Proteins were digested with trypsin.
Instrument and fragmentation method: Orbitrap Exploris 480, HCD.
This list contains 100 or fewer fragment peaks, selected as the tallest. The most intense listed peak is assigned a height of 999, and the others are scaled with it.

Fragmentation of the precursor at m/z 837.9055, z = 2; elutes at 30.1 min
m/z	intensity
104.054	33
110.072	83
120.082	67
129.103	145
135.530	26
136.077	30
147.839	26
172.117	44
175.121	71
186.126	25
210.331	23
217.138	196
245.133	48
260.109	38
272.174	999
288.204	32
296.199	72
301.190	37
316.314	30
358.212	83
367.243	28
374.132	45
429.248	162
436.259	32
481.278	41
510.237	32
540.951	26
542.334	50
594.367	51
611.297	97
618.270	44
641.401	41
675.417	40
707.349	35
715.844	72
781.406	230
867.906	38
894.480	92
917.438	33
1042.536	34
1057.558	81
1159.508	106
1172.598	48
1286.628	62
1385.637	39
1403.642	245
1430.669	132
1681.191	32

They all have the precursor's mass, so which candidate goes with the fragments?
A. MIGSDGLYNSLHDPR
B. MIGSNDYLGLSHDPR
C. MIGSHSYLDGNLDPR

MIGSNDYLGLSHDPR, option B. The number of matched b and y ions is 7 for A, 11 for B and 7 for C.

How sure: 0.99
Ions assigned: 175.12: y1+; 272.17: y2+; 611.30: y5+; 781.41: y7+; 894.48: y8+; 1057.56: y9+; 1172.60: y10+; 1286.63: y11+; 1430.67: y13+; 715.84: y13++; 245.13: b2+; 618.27: b6+; 1403.64: b13+; 707.35: y6-NH3+; 1385.64: b13-H2O+; 217.14: a2+; 374.13: internal GSND; 104.05: immonium M; 110.07: immonium H; 136.08: immonium Y